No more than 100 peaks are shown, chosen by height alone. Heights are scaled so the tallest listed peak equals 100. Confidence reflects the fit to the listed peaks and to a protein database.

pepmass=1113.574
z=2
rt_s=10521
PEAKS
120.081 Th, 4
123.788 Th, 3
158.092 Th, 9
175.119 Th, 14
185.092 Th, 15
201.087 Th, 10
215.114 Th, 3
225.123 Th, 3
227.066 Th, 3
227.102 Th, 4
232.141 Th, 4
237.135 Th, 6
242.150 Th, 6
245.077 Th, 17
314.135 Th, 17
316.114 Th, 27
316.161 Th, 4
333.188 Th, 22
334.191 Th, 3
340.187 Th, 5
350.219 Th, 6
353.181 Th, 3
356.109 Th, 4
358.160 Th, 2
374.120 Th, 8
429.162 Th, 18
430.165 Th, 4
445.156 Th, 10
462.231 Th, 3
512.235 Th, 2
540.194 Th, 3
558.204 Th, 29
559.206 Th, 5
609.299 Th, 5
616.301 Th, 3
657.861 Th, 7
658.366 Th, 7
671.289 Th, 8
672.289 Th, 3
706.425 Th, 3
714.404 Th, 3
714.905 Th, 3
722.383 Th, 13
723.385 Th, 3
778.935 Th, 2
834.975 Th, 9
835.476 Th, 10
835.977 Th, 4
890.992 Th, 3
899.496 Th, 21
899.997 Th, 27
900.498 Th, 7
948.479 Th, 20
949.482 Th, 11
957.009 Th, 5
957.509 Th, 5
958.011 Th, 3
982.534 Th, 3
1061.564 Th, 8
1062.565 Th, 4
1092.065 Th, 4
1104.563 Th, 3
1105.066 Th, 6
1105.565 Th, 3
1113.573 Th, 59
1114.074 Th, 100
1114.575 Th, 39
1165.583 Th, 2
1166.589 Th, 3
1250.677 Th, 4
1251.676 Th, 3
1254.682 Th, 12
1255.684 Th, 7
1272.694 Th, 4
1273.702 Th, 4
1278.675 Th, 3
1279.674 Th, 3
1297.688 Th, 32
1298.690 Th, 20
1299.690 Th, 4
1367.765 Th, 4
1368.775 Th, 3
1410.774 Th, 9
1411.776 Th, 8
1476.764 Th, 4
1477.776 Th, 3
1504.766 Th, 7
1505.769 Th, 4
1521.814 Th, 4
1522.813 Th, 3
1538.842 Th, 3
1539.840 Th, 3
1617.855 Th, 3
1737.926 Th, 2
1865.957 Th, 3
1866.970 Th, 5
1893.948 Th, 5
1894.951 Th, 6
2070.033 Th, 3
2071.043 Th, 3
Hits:
1) (ac)-AAEDELQLPRLPELFETGR (99%)
Mods: acetylation on the N-terminus
Intensity explained: 90%
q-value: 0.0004
From protein: Immunoglobulin-binding protein 1 (IGBP1, P78318)
Residues: 2-20
Species: Homo sapiens
Measured neutral mass: 2225.133 Da
Residues whose order the peaks leave open: A1-A2, P9-R10, P12-E13
Peak labels: y1 = 175.119 | y2 = 232.141 | y3 = 333.188 | y4 = 462.231 | y5 = 609.299 | y6 = 722.383 | y8 = 948.479 | y9 = 1061.564 | y11²⁺ = 657.861 | y12²⁺ = 714.404 | y14²⁺ = 834.975 | y15²⁺ = 899.496 | y16²⁺ = 957.009 | b2 = 185.092 | b3 = 314.135 | b4 = 429.162 | b5 = 558.204 | b6 = 671.289 | b10 = 1165.583 | b11 = 1278.675 | b13 = 1504.766 | b14 = 1617.855 | b16 = 1893.948 | y1-NH3 = 158.092 | y2-NH3 = 215.114 | y3-NH3 = 316.161 | y11-NH3 = 1297.688 | y12-NH3 = 1410.774 | y13-NH3 = 1538.842 | b5-H2O = 540.194 | a11 = 1250.677 | a13 = 1476.764 | a16 = 1865.957 | parent-H2O²⁺ = 1104.563 | parent-NH3²⁺ = 1105.066 | parent²⁺ = 1113.573 | int(AE) = 201.087 | int(ED-H2O) = 227.066 | int(PE) = 227.102 | int(LQ) = 242.150 | int(ED) = 245.077 | int(AED) = 316.114 | int(LPE) = 340.187 | int(EDE-H2O) = 356.109 | int(DEL) = 358.160 | int(EDE) = 374.120 | int(AEDE) = 445.156 | int(PELFE) = 616.301 | int(PRLPEL) = 706.425 | imm(F) = 120.081 | y3 M+1 = 334.191 | b4 M+1 = 430.165 | b5 M+1 = 559.206 | y11²⁺ M+1 = 658.366 | b6 M+1 = 672.289 | y12²⁺ M+1 = 714.905 | y6 M+1 = 723.385 | y14²⁺ M+1 = 835.476 | y14²⁺ M+2 = 835.977 | y15²⁺ M+1 = 899.997 | y15²⁺ M+2 = 900.498 | y8 M+1 = 949.482 | y16²⁺ M+1 = 957.509 | y16²⁺ M+2 = 958.011 | y9 M+1 = 1062.565 | parent-NH3²⁺ M+1 = 1105.565 | parent²⁺ M+1 = 1114.074 | parent²⁺ M+2 = 1114.575 | b10 M+1 = 1166.589 | a11 M+1 = 1251.676 | b11 M+1 = 1279.674 | y11-NH3 M+1 = 1298.690 | y11-NH3 M+2 = 1299.690 | y12-NH3 M+1 = 1411.776 | a13 M+1 = 1477.776 | b13 M+1 = 1505.769 | y13-NH3 M+1 = 1539.840 | a16 M+1 = 1866.970 | b16 M+1 = 1894.951

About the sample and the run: The sample was taken from Homo sapiens. Conditions of this sample: material: lung tissue; clinical group: never-smoker lung adenocarcinoma without EGFR or ALK alteration; extract: tryptic peptides, high-pH reversed-phase fraction, global proteome; fraction: 2. Enzyme used for proteolysis: trypsin. Instrument used: Q Exactive. Fragmentation used: HCD.